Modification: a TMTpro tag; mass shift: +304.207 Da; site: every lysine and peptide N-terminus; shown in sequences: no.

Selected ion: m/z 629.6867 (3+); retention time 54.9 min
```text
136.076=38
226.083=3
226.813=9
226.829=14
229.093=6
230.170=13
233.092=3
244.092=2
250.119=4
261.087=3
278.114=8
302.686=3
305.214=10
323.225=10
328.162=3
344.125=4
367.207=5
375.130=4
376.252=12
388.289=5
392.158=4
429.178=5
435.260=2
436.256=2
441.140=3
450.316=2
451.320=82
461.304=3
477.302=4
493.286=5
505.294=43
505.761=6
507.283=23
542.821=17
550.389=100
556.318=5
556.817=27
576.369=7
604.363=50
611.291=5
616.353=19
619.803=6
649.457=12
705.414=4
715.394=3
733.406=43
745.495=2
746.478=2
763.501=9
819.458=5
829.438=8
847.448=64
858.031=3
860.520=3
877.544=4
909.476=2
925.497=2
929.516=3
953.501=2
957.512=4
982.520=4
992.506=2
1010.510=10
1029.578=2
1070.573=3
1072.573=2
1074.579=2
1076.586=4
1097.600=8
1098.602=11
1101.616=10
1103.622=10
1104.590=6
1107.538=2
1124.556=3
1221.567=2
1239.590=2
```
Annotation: y2 at 550.389, y1 at 451.320, b5 at 847.448, b3 at 604.363, b2 at 505.294, b4 at 733.406, immonium Y at 136.076, b1 at 376.252, y3 at 649.457, b6 at 1010.510, tag ion at 305.214, y4 at 763.501, b5-H2O at 829.438, internal NY at 278.114, a3 at 576.369, internal NN at 229.093, a5 at 819.458, internal NYN at 392.158, a2 at 477.302, internal NY-CO at 250.119, y5 at 877.544, a4 at 705.414, a6 at 982.520, b7 at 1124.556, y5-NH3 at 860.520, b4-H2O at 715.394, internal NNV at 328.162, internal EN-H2O at 226.083, internal EN at 244.092, b6-H2O at 992.506, b7-NH3 at 1107.538, b8-NH3 at 1221.567, y4-NH3 at 746.478, y4-H2O at 745.495
Best match: AEVENYNNVVK (prob. 99%)
Modified residues: only the fixed ones | Calculated mass: 1886.0395 Da | Precursor mass error: -0.6 ppm | Matched intensity: 67% | Cleavages seen: 10 of 10 | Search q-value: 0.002 | Neutral mass: 1886.038 Da

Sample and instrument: Digestion was done with trypsin. Instrument: Orbitrap Fusion Lumos.